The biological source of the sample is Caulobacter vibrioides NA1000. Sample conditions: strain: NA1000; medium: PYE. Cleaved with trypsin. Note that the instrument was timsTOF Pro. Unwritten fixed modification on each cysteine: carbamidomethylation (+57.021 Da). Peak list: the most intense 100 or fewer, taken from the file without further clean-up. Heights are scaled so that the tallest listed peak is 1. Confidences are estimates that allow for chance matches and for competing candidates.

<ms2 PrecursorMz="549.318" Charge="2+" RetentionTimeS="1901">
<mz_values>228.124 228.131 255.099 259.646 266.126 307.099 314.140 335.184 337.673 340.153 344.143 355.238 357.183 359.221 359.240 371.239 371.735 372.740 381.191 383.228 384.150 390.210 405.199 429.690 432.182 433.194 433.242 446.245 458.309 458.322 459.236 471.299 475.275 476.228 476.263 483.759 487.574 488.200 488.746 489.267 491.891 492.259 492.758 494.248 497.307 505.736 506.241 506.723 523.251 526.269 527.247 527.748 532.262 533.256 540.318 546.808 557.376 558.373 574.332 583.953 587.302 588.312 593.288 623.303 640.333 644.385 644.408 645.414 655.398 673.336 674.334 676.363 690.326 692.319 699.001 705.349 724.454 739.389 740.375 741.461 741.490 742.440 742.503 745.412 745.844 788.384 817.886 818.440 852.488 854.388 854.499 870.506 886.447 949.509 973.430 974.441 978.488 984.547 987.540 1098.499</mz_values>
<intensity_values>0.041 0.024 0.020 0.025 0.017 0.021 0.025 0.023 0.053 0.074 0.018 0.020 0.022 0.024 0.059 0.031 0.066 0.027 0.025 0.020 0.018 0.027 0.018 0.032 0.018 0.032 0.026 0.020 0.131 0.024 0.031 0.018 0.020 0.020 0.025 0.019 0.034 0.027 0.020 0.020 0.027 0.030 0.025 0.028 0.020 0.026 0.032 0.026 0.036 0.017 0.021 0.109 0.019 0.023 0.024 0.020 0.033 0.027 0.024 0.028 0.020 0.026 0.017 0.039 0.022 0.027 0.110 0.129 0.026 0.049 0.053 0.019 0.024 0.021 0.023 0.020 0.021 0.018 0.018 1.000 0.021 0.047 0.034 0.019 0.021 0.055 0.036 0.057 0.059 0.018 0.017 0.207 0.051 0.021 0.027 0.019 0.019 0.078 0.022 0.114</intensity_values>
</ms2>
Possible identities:
#1 LNEPSVVALR 0.99
Chemical formula: C48H84N14O15
Calculated mass: 1096.6241 Da
Intensity explained: 44%
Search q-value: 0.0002
Protein match: Cell shape-determining protein MreB (mreB, A0A0H3C7V4)
Measured neutral mass: 1096.621 Da
Residues the ladder does not order: A8-R10
Peak identities: 228.131 (b2); 340.153 (b3-17); 359.240 (y3); 371.239 (y7^2); 383.228 (internal PSVV); 458.309 (y4); 523.251 (b5-18); 540.318 (parent-18^2); 557.376 (y5); 623.303 (b6-17); 640.333 (b6); 644.408 (y6); 739.389 (b7); 741.461 (y7); 852.488 (y8-18); 870.506 (y8); 984.547 (y9)